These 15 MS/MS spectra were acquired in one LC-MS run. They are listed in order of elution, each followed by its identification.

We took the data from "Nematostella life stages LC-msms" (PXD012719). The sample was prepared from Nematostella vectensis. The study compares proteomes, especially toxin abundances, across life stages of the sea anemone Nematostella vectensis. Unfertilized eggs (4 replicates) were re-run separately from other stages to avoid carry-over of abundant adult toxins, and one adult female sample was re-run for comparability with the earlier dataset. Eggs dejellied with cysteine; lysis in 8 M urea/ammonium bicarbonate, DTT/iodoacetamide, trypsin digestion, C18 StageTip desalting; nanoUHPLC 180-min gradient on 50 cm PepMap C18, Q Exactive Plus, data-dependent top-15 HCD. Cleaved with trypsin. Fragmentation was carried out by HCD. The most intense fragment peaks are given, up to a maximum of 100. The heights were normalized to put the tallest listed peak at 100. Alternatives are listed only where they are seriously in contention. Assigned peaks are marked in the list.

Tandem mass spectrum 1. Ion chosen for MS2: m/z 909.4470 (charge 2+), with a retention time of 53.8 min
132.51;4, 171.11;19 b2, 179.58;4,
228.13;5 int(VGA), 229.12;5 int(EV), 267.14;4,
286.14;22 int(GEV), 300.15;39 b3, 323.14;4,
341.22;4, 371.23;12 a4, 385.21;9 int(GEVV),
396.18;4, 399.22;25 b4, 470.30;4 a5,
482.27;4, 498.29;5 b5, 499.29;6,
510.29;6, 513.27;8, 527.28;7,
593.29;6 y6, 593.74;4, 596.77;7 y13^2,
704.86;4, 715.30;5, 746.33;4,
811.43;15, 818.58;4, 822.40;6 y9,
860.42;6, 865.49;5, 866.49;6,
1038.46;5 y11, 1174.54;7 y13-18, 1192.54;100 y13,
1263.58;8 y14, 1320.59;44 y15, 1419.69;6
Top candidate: IGEVVGAPGSEGTAASSSNK, probable

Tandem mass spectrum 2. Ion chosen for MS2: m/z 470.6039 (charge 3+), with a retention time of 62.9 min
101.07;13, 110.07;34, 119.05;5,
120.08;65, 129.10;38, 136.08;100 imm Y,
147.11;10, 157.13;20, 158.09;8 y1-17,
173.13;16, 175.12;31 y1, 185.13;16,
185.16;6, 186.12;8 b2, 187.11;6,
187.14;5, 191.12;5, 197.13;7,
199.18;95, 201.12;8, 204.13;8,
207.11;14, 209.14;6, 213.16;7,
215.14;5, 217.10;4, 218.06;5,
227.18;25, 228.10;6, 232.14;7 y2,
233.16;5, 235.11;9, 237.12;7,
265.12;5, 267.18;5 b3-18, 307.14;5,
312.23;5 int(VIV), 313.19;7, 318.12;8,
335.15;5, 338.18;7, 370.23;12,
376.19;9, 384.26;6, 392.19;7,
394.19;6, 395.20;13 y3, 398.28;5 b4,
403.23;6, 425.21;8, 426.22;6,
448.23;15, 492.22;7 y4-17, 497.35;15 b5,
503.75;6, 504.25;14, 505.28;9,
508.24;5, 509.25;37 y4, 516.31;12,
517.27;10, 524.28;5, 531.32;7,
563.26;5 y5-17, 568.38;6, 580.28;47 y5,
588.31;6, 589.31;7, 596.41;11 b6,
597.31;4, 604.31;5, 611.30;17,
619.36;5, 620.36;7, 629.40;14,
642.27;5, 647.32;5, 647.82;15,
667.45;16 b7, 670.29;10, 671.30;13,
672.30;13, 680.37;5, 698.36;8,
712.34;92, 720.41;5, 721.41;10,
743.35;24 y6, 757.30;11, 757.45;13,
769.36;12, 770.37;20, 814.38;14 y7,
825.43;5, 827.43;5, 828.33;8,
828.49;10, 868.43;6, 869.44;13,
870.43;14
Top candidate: GKVIVVAYANYGR, probable

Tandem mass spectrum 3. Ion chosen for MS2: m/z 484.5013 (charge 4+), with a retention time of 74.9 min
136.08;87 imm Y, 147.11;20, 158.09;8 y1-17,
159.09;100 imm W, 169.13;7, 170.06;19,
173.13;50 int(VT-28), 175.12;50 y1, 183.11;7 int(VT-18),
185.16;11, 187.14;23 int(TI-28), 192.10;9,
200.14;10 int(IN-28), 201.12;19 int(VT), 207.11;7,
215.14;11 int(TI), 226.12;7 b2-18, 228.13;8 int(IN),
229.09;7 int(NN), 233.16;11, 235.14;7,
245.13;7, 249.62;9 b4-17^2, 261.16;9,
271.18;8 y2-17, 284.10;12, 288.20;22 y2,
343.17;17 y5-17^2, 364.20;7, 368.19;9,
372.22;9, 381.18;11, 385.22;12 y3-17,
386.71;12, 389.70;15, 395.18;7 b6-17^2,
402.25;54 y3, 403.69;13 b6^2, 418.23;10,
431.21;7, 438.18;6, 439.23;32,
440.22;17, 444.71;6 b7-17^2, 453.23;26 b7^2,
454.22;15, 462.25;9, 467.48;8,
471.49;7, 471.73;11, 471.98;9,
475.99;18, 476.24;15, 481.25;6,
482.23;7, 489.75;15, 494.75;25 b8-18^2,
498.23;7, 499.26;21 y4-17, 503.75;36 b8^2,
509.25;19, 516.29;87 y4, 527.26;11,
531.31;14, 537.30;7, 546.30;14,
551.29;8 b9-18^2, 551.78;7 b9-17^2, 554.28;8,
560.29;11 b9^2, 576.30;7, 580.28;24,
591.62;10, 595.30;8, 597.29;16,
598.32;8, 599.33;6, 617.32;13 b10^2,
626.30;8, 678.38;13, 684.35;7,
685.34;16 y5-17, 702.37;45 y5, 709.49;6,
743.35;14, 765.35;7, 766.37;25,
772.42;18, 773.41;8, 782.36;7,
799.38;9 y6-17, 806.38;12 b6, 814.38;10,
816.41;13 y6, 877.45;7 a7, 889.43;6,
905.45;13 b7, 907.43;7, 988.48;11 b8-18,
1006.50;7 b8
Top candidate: KDRDQYVTINWNNIR, confident

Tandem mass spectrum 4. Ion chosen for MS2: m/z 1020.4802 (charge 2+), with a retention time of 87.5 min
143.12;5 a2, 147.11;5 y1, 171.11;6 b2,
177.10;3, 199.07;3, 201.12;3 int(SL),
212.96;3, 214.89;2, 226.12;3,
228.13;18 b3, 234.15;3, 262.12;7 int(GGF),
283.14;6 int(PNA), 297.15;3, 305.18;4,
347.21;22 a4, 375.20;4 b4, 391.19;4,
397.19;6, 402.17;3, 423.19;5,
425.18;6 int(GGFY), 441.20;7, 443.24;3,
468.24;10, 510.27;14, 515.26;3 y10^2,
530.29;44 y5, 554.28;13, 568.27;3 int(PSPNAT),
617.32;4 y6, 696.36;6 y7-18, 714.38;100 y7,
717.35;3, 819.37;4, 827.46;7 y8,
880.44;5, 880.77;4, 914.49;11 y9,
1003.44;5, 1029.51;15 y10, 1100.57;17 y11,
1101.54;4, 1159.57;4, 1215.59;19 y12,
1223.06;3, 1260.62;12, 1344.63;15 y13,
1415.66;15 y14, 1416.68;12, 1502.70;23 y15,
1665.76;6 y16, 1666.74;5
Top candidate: LGGFYSAEDADSLPSPNATK, confident

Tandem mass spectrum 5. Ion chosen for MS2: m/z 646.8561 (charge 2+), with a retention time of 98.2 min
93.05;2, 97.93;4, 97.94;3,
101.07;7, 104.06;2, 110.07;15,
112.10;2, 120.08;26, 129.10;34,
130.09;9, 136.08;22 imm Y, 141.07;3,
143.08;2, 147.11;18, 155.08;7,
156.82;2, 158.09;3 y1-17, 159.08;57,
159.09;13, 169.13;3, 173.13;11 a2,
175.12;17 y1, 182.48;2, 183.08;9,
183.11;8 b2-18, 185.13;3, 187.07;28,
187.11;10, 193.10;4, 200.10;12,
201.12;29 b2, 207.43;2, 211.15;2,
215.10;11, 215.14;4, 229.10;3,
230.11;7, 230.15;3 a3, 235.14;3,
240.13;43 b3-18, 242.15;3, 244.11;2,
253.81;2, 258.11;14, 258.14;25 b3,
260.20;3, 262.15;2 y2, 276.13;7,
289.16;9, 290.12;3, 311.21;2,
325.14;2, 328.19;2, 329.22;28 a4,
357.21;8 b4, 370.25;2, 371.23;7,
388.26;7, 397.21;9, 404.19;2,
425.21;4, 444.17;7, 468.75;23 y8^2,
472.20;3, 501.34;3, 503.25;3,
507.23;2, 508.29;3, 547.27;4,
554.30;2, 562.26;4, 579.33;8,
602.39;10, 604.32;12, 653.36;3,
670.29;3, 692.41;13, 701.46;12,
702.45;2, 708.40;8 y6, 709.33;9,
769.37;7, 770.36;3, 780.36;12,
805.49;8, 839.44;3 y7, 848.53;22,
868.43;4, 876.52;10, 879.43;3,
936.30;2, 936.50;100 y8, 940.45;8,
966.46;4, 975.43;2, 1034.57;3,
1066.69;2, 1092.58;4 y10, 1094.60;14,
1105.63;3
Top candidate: VTGVPMGYLLSR, confident

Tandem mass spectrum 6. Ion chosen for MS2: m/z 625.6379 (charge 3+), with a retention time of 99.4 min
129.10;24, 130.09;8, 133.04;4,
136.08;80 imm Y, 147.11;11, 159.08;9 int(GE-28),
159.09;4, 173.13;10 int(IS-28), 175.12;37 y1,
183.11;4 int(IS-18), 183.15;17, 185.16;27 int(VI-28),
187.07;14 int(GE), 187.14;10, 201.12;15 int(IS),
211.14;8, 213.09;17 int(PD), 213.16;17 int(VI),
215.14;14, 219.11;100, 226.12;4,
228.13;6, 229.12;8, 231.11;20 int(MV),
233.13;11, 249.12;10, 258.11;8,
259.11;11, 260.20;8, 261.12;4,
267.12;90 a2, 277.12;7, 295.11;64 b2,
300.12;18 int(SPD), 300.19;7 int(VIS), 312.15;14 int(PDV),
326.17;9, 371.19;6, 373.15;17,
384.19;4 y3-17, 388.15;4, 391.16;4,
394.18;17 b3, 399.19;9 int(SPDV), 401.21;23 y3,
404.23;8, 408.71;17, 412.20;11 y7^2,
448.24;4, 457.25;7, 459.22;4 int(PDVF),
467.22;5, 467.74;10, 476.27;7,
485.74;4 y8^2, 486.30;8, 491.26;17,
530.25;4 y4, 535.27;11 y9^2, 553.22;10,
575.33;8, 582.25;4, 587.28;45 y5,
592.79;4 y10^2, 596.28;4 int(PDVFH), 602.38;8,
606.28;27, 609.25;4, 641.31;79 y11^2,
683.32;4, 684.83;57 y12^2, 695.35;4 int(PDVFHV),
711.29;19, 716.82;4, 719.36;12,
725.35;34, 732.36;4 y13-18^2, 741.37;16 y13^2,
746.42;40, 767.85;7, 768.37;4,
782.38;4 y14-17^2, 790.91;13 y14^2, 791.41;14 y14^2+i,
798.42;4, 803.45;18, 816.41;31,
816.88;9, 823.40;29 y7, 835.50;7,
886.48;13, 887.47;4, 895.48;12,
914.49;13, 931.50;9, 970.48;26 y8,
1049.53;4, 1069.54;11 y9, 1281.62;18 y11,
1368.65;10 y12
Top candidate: YMVISPDVFHVGEPER, probable

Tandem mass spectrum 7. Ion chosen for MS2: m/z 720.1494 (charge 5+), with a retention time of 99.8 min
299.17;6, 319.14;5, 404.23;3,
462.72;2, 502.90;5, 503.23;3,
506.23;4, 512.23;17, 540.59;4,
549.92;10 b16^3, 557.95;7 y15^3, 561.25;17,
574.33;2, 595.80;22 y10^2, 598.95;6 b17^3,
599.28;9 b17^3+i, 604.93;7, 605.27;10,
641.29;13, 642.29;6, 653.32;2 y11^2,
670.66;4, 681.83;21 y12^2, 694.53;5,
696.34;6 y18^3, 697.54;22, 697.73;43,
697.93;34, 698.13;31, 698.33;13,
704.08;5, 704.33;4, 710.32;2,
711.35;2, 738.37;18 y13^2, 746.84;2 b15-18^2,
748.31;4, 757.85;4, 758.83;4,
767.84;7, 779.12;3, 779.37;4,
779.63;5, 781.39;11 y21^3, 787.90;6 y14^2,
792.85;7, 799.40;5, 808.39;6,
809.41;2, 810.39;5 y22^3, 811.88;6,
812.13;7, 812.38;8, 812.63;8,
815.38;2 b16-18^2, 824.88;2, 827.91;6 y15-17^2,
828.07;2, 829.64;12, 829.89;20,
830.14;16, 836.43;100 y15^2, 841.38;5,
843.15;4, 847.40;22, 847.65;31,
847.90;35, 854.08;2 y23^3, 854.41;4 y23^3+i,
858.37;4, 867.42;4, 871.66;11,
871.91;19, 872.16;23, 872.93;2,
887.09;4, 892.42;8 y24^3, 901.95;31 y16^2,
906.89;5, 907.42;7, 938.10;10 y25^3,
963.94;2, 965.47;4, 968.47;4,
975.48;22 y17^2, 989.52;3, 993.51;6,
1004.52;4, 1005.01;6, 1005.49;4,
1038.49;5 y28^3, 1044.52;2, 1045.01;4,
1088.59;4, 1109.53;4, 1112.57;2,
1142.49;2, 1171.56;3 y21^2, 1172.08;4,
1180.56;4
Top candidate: LPAAMSTLHDMSPGTHFMPVIGDTSMNPTEVRR, probable

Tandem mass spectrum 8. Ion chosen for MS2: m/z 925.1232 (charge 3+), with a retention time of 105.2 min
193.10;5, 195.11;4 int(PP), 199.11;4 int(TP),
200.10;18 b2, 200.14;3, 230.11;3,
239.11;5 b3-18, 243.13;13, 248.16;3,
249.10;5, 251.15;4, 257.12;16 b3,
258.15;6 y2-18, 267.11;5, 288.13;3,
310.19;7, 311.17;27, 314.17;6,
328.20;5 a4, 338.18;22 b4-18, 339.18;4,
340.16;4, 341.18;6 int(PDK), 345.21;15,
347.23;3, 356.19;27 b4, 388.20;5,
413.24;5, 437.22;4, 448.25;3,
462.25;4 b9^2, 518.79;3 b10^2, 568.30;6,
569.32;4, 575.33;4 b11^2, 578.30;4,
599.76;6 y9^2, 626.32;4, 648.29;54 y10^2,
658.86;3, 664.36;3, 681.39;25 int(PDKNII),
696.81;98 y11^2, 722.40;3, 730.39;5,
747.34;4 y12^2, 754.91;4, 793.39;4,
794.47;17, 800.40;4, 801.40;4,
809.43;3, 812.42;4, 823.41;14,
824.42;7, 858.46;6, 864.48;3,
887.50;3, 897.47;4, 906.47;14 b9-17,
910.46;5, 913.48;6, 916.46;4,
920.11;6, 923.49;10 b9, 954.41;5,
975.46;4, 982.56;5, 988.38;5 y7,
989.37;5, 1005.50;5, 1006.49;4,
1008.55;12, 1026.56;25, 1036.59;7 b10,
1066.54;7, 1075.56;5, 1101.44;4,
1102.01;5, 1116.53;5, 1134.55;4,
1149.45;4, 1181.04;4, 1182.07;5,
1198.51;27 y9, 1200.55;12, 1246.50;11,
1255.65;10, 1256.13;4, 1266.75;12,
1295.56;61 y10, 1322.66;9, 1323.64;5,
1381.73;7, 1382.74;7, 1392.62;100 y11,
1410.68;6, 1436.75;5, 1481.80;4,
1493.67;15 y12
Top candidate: QAGVPDKNIILMTPPPIC[Carbamidomethyl]EEMYEK, confident

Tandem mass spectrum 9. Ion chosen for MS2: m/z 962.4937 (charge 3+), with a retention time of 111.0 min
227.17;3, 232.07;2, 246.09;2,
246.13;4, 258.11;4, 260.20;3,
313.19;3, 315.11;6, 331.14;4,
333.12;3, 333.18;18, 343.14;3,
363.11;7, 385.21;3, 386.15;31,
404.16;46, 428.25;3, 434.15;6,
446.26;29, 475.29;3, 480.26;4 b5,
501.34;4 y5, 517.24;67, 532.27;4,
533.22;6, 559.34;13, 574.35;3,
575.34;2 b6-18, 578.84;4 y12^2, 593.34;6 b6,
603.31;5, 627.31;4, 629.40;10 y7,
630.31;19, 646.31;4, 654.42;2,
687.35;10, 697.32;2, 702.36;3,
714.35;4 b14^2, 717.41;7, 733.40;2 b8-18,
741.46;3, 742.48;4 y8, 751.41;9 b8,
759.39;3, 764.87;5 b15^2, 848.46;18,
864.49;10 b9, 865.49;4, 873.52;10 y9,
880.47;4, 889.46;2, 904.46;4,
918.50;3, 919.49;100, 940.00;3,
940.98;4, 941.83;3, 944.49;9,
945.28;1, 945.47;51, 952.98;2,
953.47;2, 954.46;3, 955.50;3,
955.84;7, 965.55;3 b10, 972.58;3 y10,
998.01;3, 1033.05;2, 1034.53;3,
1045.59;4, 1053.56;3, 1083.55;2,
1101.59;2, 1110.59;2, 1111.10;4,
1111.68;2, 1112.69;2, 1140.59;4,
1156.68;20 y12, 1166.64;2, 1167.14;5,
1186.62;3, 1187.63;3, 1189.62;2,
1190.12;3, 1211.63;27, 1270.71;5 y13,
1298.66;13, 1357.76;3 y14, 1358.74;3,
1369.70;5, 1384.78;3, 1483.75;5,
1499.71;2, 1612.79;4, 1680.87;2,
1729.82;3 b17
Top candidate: HGSVVISAITSC[Carbamidomethyl]TNTSNPSVMLGAGLLAK, probable

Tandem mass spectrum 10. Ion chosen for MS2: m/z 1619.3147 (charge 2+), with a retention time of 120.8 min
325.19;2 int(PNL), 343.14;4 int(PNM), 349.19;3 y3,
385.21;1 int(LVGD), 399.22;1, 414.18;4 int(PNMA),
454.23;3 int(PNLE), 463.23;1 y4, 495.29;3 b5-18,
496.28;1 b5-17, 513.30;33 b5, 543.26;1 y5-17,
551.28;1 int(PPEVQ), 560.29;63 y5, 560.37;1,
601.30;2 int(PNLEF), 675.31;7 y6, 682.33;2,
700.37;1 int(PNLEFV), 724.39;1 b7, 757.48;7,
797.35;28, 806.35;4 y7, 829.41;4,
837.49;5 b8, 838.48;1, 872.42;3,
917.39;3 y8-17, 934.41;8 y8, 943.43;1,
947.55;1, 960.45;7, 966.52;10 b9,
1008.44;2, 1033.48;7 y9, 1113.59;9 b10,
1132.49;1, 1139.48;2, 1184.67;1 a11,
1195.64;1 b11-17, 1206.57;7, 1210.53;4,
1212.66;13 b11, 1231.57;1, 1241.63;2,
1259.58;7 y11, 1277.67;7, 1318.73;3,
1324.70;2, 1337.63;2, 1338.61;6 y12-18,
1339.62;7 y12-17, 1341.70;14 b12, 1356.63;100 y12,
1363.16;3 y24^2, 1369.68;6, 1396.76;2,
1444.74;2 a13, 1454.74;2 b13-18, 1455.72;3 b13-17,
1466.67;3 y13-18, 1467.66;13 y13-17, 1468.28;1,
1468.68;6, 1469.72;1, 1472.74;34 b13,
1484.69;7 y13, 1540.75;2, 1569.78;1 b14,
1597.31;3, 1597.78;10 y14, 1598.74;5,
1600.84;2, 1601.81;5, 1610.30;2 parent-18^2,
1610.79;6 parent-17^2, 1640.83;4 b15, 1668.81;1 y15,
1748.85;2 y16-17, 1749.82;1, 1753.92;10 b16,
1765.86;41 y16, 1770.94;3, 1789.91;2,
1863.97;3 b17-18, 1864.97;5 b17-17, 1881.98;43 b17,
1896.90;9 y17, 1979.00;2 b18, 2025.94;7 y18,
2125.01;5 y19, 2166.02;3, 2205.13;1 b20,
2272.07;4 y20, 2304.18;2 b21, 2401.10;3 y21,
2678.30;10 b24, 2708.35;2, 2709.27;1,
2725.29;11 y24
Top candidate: KLVGDPNLEFVEMPALQPPEVQMDPNMAK, probable

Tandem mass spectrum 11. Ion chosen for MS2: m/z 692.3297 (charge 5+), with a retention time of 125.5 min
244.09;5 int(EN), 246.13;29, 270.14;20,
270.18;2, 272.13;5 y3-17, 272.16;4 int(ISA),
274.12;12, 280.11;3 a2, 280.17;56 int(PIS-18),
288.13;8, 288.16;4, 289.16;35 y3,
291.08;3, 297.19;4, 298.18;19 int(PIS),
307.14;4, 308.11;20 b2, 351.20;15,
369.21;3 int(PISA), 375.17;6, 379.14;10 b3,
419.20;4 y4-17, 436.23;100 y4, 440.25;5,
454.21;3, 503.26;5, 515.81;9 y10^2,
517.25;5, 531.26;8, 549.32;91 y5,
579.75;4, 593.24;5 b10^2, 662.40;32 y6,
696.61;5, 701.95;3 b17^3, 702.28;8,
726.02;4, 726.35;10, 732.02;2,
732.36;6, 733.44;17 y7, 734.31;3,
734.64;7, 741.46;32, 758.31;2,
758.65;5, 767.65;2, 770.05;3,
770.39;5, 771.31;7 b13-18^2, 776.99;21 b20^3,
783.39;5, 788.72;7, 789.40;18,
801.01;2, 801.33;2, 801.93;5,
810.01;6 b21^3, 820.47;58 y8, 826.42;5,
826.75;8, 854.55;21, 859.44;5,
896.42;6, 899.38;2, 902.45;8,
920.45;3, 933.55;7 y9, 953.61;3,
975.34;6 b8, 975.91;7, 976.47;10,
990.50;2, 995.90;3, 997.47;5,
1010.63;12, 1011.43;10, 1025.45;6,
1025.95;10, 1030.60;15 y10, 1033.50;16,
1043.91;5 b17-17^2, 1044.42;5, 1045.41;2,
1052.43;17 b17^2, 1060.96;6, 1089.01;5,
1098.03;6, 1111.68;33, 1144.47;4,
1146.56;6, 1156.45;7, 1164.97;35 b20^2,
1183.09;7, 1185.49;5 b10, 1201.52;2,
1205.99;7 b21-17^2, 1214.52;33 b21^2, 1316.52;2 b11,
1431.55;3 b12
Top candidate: FC[Carbamidomethyl]APSDHC[Carbamidomethyl]PIMDKDWENPAGVPISAILFGGR, confident
Likely interfering peptide: C[Carbamidomethyl]ITGVLPTLAALR [z=2] - 274.12 b2, 375.17 b3, 531.26 b5, 741.46 y7, 854.55 y8, 953.61 y9, 1010.63 y10, 1111.68 y11

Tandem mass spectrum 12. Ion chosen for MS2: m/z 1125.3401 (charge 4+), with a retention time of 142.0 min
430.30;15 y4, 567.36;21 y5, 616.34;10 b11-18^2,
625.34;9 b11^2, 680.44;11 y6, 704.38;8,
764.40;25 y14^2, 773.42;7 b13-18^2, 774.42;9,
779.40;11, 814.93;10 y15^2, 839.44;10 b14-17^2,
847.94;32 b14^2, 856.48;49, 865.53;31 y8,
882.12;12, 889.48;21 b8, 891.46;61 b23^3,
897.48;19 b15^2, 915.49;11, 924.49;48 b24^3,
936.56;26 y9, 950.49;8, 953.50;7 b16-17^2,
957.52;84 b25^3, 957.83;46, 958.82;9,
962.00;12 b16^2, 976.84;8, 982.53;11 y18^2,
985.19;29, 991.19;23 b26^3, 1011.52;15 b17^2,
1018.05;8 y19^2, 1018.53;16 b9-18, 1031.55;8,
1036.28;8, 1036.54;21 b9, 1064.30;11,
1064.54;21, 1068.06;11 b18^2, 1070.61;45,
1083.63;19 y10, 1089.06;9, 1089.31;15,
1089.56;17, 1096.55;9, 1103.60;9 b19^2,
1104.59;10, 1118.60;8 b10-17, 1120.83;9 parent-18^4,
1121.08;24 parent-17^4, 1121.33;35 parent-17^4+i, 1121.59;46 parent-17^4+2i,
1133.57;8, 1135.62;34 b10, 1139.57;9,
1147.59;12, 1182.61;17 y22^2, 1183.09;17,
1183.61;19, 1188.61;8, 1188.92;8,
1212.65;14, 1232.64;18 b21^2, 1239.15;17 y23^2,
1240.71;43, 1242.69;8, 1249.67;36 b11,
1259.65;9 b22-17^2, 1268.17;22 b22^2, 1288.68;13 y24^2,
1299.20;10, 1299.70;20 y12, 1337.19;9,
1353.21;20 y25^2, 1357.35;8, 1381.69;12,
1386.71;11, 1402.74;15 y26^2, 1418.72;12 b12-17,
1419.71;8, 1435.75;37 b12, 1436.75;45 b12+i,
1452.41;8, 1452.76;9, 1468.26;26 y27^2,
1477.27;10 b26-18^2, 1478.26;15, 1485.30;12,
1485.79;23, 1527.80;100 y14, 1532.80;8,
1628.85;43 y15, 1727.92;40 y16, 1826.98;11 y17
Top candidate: QAGSIRYIFVNWKMVEVLAEEAHVVTPMSEFAGQIHAIVK, confident

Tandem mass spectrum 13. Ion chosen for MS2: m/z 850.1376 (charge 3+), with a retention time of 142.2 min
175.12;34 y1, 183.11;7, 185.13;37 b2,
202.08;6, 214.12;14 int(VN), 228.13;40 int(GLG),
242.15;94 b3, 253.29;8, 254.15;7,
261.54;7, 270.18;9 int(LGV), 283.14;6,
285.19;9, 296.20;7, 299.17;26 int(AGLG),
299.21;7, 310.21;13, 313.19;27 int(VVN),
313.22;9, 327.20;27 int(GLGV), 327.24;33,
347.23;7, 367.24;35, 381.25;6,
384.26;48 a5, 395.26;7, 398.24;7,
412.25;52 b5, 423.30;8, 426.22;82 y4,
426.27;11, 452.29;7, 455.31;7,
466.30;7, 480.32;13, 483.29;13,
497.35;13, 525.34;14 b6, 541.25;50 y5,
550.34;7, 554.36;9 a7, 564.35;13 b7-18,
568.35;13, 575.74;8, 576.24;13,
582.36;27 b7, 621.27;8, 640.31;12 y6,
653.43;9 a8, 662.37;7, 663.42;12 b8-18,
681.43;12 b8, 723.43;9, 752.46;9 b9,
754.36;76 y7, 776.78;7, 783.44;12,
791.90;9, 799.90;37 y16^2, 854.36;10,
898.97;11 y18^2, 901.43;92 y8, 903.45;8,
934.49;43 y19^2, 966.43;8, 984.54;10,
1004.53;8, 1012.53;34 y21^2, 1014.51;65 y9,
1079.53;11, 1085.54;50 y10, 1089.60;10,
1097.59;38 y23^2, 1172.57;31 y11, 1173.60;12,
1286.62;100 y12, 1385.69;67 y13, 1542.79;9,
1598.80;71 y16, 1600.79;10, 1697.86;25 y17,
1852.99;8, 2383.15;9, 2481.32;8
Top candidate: LAGLGLGVAVVGGVVNSALFNVDGGHR, confident

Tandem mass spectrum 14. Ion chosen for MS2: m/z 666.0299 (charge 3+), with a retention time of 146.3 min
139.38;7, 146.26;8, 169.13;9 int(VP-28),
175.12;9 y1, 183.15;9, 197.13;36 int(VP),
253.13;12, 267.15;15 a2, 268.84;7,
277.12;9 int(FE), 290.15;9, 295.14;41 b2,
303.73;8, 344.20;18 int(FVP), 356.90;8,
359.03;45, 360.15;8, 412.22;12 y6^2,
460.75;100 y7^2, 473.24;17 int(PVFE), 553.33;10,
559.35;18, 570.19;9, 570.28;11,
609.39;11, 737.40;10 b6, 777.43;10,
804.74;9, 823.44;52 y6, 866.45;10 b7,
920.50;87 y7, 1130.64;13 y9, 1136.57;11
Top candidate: FFVPVFEPLPPQYFIR, probable

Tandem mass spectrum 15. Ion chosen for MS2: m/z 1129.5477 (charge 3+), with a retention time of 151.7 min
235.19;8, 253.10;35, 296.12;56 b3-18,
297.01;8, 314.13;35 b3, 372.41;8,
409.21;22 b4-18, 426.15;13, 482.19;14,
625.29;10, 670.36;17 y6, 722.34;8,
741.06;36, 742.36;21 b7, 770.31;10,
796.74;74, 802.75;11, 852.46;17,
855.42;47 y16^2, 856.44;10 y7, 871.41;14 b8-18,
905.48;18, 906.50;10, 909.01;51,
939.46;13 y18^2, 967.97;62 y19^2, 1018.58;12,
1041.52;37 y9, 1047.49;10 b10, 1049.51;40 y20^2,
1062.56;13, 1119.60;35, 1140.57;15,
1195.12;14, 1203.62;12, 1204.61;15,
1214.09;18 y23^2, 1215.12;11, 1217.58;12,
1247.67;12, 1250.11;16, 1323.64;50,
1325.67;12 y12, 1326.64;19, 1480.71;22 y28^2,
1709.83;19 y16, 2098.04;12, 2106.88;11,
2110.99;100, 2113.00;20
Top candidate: DPTISEVFASLEYGPAPEASNAVNAWLTSHGR, probable